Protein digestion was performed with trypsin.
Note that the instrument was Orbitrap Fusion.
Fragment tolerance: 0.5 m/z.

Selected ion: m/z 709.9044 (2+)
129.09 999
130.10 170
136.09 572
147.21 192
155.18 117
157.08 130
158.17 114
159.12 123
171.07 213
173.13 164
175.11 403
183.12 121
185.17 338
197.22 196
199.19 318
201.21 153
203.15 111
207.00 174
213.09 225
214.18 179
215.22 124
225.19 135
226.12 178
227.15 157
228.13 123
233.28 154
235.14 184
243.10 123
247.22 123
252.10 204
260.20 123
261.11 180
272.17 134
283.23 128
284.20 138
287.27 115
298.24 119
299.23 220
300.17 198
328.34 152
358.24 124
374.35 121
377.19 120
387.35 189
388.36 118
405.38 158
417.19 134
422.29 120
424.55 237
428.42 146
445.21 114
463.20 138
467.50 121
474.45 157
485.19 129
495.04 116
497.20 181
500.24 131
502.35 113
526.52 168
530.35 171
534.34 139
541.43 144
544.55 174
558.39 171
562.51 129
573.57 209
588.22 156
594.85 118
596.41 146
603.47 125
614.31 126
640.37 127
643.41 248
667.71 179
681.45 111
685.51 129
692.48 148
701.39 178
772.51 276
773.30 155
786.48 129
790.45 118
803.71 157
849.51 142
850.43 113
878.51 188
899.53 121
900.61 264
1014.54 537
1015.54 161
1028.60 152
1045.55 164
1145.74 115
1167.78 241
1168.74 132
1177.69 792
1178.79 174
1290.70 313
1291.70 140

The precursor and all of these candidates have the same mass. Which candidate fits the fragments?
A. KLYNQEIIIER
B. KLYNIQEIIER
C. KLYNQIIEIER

(A)
b and y ions matched: 13 for A, 10 for B and 9 for C.

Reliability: confident
Identified fragments: y9 1177.69, Imm-Y 136.09, y8 1014.54, y1 175.11, y10 1290.70, y6 772.51, y7 900.61, y5 643.41, y9+i 1178.79, y4 530.35, y8+i 1015.54, b3 405.38, y10+i 1291.70, b2-NH3 225.19, y3 417.19, y1-H2O 157.08, a3 377.19, b4-NH3 502.35